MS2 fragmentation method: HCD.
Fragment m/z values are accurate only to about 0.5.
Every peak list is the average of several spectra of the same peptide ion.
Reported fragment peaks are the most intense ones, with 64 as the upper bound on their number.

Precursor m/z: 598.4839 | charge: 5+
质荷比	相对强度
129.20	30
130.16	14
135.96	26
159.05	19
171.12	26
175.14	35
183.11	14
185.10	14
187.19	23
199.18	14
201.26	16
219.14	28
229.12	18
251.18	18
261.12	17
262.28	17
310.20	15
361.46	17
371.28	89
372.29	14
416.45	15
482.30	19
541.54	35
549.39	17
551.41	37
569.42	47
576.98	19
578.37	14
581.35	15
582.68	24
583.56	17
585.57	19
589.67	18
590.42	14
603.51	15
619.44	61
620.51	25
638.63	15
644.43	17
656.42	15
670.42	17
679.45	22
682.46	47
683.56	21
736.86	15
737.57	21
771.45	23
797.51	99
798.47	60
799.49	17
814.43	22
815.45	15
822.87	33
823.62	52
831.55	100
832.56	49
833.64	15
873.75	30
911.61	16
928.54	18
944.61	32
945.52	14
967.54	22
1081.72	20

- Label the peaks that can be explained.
  y1 +R (175.14); y4 +GIH (482.30); y5 +H (619.44); y7 +PD (831.55); y7 2+ (416.45); y8 +L (944.61); y9 +H (1081.72); y9 2+ (541.54); y11 2+ +YI (679.45); y14 2+ +GDD (822.87); b3 +RVD (371.28); b5 +PT (569.42); b6 +L (682.46); b7 +D (797.51); b8 +M (928.54); b5-H2O (551.41); y15 2+ or y23 3+ (873.75); b3 iso1 (372.29); y5 iso1 (620.51); b6 iso1 (683.56); b7 iso1 (798.47); y7 iso1 (832.56); y8 iso1 (945.52)

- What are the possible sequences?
  RVDPTLDMEADTGDDYIHLPDHGIHR
Probability: 0.99

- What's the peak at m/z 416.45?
  m/z 416.45 is due to y7 2+, that is, the last 7 residues (PDHGIHR), charge 2+.